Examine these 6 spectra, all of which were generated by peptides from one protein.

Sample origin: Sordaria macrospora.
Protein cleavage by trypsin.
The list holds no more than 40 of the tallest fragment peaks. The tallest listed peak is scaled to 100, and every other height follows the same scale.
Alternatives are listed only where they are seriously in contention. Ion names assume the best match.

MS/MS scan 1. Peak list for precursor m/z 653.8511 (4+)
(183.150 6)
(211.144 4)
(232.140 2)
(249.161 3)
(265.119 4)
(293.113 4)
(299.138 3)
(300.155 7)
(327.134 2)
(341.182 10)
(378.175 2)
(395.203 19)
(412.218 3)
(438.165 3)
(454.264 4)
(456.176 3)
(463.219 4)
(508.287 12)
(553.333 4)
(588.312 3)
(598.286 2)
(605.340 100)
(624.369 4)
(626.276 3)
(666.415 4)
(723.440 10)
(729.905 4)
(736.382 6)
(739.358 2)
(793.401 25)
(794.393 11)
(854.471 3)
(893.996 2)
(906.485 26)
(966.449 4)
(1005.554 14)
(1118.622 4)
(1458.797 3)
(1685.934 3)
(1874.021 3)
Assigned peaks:
232.140	y2
395.203	y3
508.287	y4
605.340	y5
736.382	y6
793.401	y7
906.485	y8
1005.554	y9
1458.797	y13
729.905	y13^2
1685.934	y16
893.996	y17^2
1874.021	y18
300.155	b3
463.219	b4
626.276	b5
739.358	b6
378.175	y3-NH3
588.312	y5-NH3
966.449	b9-H2O
598.286	a5
183.150	internal-PL-CO
211.144	internal-PL
265.119	internal-EY-CO
293.113	internal-EY
299.138	internal-YY-CO
327.134	internal-YY
341.182	internal-PDK
412.218	internal-APDK
438.165	internal-EYY-H2O
454.264	internal-PDKL
456.176	internal-EYY
553.333	internal-PDKLV
666.415	internal-PDKLVL
Assignment: AVEYYLSTGVAPDKLVLGMPLYGR, very high

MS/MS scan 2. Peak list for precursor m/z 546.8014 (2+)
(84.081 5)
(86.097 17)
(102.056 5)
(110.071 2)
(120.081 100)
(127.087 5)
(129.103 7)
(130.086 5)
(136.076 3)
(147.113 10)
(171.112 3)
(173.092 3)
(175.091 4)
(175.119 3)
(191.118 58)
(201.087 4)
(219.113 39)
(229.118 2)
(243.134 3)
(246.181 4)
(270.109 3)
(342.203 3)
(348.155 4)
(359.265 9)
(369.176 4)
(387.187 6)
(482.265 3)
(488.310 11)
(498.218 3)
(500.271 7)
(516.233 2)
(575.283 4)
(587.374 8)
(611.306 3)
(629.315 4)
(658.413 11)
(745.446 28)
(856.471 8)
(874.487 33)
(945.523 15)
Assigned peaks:
147.113	y1
246.181	y2
359.265	y3
488.310	y4
587.374	y5
658.413	y6
745.446	y7
874.487	y8
945.523	y9
219.113	b2
348.155	b3
129.103	y1-H2O
130.086	y1-NH3
856.471	y8-H2O
191.118	a2
171.112	internal-AV
173.092	internal-AE-CO
201.087	internal-AE
229.118	internal-VE
243.134	internal-EL
342.203	internal-VEL
387.187	internal-ESAV
84.081	K-NH3 immonium
86.097	L/I immonium
102.056	E immonium
120.081	F immonium
Assignment: FAESAVELVK, very high

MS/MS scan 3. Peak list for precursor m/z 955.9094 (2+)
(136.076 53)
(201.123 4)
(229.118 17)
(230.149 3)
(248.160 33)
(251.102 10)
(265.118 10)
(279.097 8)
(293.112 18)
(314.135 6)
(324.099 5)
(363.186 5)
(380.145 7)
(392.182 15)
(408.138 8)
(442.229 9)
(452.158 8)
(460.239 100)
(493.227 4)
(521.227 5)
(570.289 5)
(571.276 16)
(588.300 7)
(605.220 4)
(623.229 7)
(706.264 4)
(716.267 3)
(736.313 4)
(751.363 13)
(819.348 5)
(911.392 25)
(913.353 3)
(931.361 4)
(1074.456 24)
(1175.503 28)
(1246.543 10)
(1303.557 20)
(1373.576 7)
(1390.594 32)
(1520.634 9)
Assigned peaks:
248.160	y2
363.186	y3
460.239	y4
588.300	y5
751.363	y6
911.392	y7
1074.456	y8
1175.503	y9
1246.543	y10
1303.557	y11
1390.594	y12
229.118	b2
392.182	b3
521.227	b4
736.313	b7
230.149	y2-H2O
442.229	y4-H2O
570.289	y5-H2O
571.276	y5-NH3
1373.576	y12-NH3
819.348	b8-H2O
201.123	a2
493.227	a4
251.102	internal-DY-CO
265.118	internal-TY
279.097	internal-DY
293.112	internal-YE
314.135	internal-PDT
324.099	internal-YC[+57.0215]
380.145	internal-YES
408.138	internal-DYE
452.158	internal-C[+57.0215]YQ
136.076	Y immonium
Assignment: IDYESGATYC[+57.0215]YQPDTK, very high

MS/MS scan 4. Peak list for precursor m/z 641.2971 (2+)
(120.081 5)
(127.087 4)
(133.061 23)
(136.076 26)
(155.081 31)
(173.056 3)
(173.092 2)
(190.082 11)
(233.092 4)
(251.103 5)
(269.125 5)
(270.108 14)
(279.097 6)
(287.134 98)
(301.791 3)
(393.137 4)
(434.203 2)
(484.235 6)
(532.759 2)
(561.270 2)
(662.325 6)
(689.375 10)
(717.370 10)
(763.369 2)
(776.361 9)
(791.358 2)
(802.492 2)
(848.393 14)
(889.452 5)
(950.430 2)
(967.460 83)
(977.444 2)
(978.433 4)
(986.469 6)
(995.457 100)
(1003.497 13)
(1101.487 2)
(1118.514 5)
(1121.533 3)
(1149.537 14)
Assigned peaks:
133.061	y1
190.082	y2
287.134	y3
434.203	y4
776.361	y7
889.452	y8
1003.497	y9
1118.514	y10
279.097	b2
393.137	b3
662.325	b5
791.358	b6
848.393	b7
995.457	b8
1149.537	b10
173.056	y2-NH3
269.125	y3-H2O
270.108	y3-NH3
986.469	y9-NH3
1101.487	y10-NH3
977.444	b8-H2O
978.433	b8-NH3
251.103	a2
763.369	a6
967.460	a8
1121.533	a10
127.087	internal-PG-CO
155.081	internal-PG
120.081	F immonium
136.076	Y immonium
Assignment: YDNLREGFPGN, very high

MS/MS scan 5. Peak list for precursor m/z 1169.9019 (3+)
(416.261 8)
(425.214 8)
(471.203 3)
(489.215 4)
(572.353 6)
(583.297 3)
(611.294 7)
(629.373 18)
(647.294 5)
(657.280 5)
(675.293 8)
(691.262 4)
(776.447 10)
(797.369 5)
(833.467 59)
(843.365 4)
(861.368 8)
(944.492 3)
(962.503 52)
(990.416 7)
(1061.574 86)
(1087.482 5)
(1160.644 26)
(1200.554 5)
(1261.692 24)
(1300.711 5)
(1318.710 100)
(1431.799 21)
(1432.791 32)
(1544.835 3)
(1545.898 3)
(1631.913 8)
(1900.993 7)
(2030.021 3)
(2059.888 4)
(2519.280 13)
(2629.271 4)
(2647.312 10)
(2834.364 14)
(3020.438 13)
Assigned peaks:
416.261	y4
572.353	y6
629.373	y7
776.447	y8
833.467	y9
962.503	y10
1061.574	y11
1160.644	y12
1261.692	y13
1318.710	y14
1431.799	y15
1631.913	y17
1900.993	y20
2647.312	y27
489.215	b6
675.293	b7
861.368	b8
990.416	b9
944.492	y10-H2O
1300.711	y14-H2O
425.214	b6-CH4SO
471.203	b6-H2O
611.294	b7-CH4SO
657.280	b7-H2O
797.369	b8-CH4SO
843.365	b8-H2O
2059.888	b20-NH3
647.294	a7
1432.791	y15+i
Assignment: GLGGGM[+15.9949]WWESSADKEGPDSLIGTVVEGFGGVGALR, very high

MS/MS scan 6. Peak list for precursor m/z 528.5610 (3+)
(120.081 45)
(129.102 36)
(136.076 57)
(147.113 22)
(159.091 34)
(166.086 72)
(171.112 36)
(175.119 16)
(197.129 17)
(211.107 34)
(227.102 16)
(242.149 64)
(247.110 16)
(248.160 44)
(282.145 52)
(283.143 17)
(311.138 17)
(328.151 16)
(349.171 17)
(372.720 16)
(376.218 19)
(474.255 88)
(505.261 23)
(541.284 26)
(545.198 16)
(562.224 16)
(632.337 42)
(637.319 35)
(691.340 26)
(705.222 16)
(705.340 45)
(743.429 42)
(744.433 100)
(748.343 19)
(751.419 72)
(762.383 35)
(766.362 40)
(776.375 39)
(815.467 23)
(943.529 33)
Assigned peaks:
147.113	y1
248.160	y2
474.255	y4
637.319	y5
766.362	y6
545.198	b4
705.222	b5
129.102	y1-H2O
748.343	y6-H2O
328.151	internal-PET
136.076	Y immonium
159.091	W immonium
Assignment: WDENC[+57.0215]IEYPETK, very high

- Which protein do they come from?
  chitinase (SMACR_06074, A0A8S8ZG41).

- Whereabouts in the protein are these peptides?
  FAESAVELVK (250-259), AVEYYLSTGVAPDKLVLGMPLYGR (372-395), IDYESGATYCYQPDTK (434-449), GLGGGMWWESSADKEGPDSLIGTVVEGFGGVGALR (471-505), WDENCIEYPETK (506-517), YDNLREGFPGN (518-528).

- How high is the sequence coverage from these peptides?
  108 of 528 residues; coverage 20%.